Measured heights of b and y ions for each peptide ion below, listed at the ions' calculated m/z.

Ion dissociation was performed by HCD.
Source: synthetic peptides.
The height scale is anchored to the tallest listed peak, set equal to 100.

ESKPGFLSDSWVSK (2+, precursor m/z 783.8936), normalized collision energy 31
1222.610/100.0 y11+
234.145/31.0 y2+
675.856/22.0 y12++
611.809/21.0 y11++
606.325/16.0 y5+
808.384/14.0 y7+
921.468/13.0 y8+
1125.557/12.0 y10+
333.213/9.0 y3+
147.113/8.0 y1+
719.372/7.0 y13++
961.463/6.0 b9+
345.177/5.0 b3+
721.352/5.0 y6+
1068.536/5.0 y9+
519.293/4.0 y4+
1333.642/4.0 b12+
1234.574/3.0 b11+
442.230/2.0 b4+
646.320/2.0 b6+
759.404/2.0 b7+
1048.495/2.0 b10+

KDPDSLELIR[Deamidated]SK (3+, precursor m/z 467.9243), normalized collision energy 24
543.241/100.0 b5+
617.398/80.0 y5+
785.368/80.0 b7+
504.314/78.0 y4+
656.325/72.0 b6+
746.441/53.0 y6+
391.230/41.0 y3+
234.145/23.0 y2+
898.452/22.0 b8+
309.203/21.0 y5++
393.187/14.0 b7++
252.661/9.0 y4++
328.666/6.0 b6++
244.129/5.0 b2+
272.124/4.0 b5++
449.729/4.0 b8++
147.113/3.0 y1+
373.724/1.0 y6++

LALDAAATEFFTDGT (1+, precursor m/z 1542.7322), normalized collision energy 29
856.441/100.0 b9+
555.314/93.1 b6+
626.351/88.9 b7+
1003.509/79.2 b10+
727.398/58.3 b8+
484.277/45.8 b5+
540.230/36.1 y5+
413.239/34.7 b4+
687.298/30.6 y6+
1150.578/25.0 b11+
393.162/19.4 y4+
917.389/18.1 y8+
185.128/15.3 b2+
988.426/12.5 y9+
1059.463/9.7 y10+
816.341/8.3 y7+
1251.626/6.9 b12+
298.213/5.6 b3+
1366.652/4.2 b13+